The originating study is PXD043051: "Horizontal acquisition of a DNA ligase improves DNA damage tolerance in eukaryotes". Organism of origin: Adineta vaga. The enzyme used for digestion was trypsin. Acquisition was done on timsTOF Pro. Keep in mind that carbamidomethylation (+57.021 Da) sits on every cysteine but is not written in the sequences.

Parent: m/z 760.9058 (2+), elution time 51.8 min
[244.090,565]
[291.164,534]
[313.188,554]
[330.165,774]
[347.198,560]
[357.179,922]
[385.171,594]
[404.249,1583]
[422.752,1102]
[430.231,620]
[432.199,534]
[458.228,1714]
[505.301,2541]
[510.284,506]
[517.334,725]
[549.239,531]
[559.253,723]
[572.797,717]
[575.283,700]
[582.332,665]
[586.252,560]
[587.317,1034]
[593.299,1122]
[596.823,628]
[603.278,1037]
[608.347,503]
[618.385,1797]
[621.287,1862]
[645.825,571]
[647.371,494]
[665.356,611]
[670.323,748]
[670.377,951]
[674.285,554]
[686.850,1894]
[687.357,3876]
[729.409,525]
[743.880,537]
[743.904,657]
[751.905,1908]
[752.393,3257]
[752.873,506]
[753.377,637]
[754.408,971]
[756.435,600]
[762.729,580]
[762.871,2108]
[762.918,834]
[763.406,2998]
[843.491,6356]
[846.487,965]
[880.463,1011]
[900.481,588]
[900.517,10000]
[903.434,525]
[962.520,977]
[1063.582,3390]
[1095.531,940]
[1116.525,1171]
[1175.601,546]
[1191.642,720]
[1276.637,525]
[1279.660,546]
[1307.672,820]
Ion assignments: 900.517 y9, 843.491 y8, 1063.582 y10, 752.393 parent-NH3^2+, 505.301 y5, 751.905 parent-H2O^2+, 621.287 b5, 618.385 y6, 458.228 b4, 404.249 y4, 593.299 a5, 603.278 b5-H2O, 587.317 y11-H2O^2+, 357.179 internal-IDQ, 330.165 b3, 1191.642 y11, 430.231 a4, 729.409 y7-NH3, 903.434 b8
Match: TIDQYGPQLTSGLK
How sure: 0.50
Not ruled out: TLDQYGPQLTSGLK (confidence 0.50)
These differ only by I and L, which have the same mass.
Probable second peptide in the scan: FPADQDETVLISGK/2 at m/z 760.39, with 517.334 y5, 559.253 b5, 674.285 b6, 1116.525 b10